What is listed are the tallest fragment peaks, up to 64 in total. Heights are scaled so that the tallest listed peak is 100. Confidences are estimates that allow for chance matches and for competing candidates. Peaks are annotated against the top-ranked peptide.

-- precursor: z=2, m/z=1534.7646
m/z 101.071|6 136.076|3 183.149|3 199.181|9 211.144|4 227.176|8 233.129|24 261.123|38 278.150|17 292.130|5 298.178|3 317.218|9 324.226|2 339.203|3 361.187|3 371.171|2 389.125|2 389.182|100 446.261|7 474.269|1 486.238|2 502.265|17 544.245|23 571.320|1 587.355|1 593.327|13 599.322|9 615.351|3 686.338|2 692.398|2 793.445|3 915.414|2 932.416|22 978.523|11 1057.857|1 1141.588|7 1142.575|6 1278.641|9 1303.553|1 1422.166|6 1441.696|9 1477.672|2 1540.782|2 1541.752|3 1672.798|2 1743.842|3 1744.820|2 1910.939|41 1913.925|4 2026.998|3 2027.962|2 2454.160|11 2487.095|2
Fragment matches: y3 317.22, y4 446.26, y5 593.33, y6 692.40, y7 793.45, y9 978.52, y10 1141.59, y11 1278.64, y12 1441.70, y13 1540.78, y17 1910.94, y22 2454.16, b2 227.18, b3 324.23, b5 615.35, a2 199.18, a5 587.36, PLS internal 298.18, QPL internal 339.20, PAAM internal 371.17, PYQ internal 389.18, IPYQ internal 502.27, PLSMD internal 544.25, immonium Q 101.07, immonium Y 136.08
Likeliest peptide: IIPYQPLSMDPAAMVYHYGQTVFEGLK (prob. 0.99)
Monoisotopic mass: 3067.5187 Da; Source protein: Branched-chain-amino-acid aminotransferase 2 (ilvK, P39576); Residues whose order the peaks leave open: Y4-Q5, P6-D10, P11-M14, G19-Q20, G25-K27

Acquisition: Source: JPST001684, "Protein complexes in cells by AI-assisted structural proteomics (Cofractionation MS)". Organism: Bacillus subtilis subsp. subtilis str. 168. Conditions of this sample: strain: 168. Protein cleavage by trypsin. Data were collected on Q Exactive.